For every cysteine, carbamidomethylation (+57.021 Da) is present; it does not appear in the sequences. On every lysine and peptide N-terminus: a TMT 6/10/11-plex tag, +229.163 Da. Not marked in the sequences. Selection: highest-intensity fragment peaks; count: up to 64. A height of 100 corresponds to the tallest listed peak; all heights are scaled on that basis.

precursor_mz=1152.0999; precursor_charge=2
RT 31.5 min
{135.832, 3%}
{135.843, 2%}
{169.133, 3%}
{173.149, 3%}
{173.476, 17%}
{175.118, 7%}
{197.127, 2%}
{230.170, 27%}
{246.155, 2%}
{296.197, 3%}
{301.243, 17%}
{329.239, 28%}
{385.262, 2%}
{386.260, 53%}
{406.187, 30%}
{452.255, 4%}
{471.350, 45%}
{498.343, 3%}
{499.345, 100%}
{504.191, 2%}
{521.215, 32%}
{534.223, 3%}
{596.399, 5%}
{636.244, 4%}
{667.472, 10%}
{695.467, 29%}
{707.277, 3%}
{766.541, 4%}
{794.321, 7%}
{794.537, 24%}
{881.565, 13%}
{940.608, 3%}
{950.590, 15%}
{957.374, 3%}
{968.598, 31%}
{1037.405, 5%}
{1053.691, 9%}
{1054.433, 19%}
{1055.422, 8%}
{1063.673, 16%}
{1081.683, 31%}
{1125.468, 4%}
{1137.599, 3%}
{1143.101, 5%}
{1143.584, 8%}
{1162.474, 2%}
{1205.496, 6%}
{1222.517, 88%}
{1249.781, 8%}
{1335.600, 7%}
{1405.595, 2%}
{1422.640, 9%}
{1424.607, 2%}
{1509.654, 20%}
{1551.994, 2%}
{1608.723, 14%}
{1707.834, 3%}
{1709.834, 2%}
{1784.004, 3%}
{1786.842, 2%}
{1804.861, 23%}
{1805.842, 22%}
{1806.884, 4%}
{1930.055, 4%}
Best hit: VGLPVVSSIPAPYSADDCAR
Certainty: firm
PTMs: only the fixed ones; Elemental formula: C98[13C]4H164N25[15N]O32S; Bonds covered: 19 of 19; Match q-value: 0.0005; Precursor neutral mass: 2302.185 Da; Stretches of unproven order: none
What each peak is: 169.13 [internal PV-28] | 175.12 [y1] | 197.13 [internal PV] | 230.17 [whole tag] | 246.16 [y2] | 296.20 [internal PVV] | 301.24 [a1] | 329.24 [b1] | 386.26 [b2] | 406.19 [y3] | 471.35 [a3] | 499.35 [b3] | 504.19 [y4-17] | 521.22 [y4] | 534.22 [internal PYSAD] | 596.40 [b4] | 636.24 [y5] | 667.47 [a5] | 695.47 [b5] | 707.28 [y6] | 766.54 [a6] | 794.32 [y7] | 794.54 [b6] | 881.57 [b7] | 940.61 [a8] | 950.59 [b8-18] | 957.37 [y8] | 968.60 [b8] | 1037.41 [y9-17] | 1053.69 [a9] | 1054.43 [y9] | 1063.67 [b9-18] | 1081.68 [b9] | 1125.47 [y10] | 1143.10 [parent-18^2] | 1143.58 [parent-17^2] | 1205.50 [y11-17] | 1222.52 [y11] | 1249.78 [b11] | 1335.60 [y12] | 1405.60 [y13-17] | 1422.64 [y13] | 1509.65 [y14] | 1608.72 [y15] | 1786.84 [y17-18] | 1804.86 [y17]

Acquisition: Origin (species): Chlamydomonas reinhardtii. Experimental condition: material: extracellular vesicles from culture medium. The peptides result from digestion with trypsin. Mass spectrometer Orbitrap Fusion, fragmentation HCD.